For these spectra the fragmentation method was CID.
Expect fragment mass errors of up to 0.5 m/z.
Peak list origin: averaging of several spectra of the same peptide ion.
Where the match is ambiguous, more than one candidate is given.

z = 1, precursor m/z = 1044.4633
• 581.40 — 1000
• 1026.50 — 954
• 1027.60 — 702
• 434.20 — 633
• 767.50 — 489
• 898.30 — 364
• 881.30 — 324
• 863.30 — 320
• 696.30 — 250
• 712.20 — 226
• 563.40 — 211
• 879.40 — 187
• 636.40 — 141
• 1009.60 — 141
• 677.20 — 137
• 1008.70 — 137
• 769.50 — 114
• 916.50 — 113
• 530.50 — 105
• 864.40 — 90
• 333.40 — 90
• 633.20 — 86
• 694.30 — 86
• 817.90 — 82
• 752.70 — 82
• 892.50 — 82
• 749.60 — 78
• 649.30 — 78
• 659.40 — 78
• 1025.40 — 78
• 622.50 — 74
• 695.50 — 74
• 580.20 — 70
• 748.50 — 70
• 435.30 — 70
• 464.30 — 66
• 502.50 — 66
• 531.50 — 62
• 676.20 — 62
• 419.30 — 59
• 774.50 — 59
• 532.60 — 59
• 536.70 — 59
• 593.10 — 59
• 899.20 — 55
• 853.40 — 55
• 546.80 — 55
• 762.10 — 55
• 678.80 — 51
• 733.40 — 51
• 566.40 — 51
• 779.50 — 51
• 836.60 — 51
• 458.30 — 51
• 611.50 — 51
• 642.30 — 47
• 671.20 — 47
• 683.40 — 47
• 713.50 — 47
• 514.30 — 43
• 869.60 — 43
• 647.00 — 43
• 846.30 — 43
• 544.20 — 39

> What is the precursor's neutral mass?
The calculation (m/z − 1.00728) × 1 returns 1043.456 Da.

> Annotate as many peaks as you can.
434.20 [y4]; 581.40 [y5 +F]; 696.30 [y6 +D]; 767.50 [y7 +A]; 881.30 [y8 +N]; 712.20 [b6]; 769.50 [b7 +G]; 898.30 [b8 +E]; 563.40 [y5-H2O]; 863.30 [y8-H2O]; 694.30 [b6-H2O]; 1026.50 [parent-H2O]; 435.30 [y4 M+1]; 864.40 [y8-H2O M+1]; 899.20 [b8 M+1]

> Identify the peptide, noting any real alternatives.
YNADFTGEK, very strong, 99%

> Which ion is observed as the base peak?
The peak at m/z 581.40 is assigned to y5, which represents the last 5 residues (FTGEK), charge 1+.

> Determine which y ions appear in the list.
y4, y5, y6, y7 and y8.

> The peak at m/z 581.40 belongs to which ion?
m/z 581.40 is labelled y5, which refers to the last 5 residues (FTGEK), charge 1+.

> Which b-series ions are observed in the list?
b6, b7 and b8.